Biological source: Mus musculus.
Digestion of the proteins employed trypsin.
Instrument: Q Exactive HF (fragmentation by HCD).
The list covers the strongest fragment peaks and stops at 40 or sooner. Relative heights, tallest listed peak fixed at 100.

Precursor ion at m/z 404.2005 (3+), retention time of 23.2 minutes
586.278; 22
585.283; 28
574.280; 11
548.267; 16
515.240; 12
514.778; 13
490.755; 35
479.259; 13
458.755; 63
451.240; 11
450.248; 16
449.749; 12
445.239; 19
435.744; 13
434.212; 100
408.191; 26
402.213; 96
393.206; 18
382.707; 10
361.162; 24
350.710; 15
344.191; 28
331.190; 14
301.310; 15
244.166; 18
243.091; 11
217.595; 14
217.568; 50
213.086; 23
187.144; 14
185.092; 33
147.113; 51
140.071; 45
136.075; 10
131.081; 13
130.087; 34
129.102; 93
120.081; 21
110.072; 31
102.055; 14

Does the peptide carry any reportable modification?
Yes. Modification entry: oxidation on M10.

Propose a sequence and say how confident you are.
ETICRVTGGM(+15.99)K (99%)

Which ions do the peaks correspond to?
y1+ +K = 147.113 | y4+ +GGM(+15.99) = 408.191 | y7++ +RVT = 382.707 | y8++ +C = 434.212 | y9++ +I = 490.755 | y1-H2O+ = 129.102 | y1-NH3+ = 130.087 | y4-CH4SO+ = 344.191 | y5-CH4SO+ = 445.239 | y7-CH4SO++ = 350.710 | y8-CH4SO++ = 402.213 | y9-CH4SO++ = 458.755 | b2-H2O+ = 213.086 | b5-H2O+ = 585.283 | b7-H2O++ = 393.206 | a1+ = 102.055

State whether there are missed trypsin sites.
1, after R5.

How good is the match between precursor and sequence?
Theoretical m/z 404.2021; mass error -4.0 ppm.

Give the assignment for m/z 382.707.
m/z 382.707: y7++, the last 7 residues (RVTGGMK), charge 2+.

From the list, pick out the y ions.
y1, y4, y7, y8 and y9.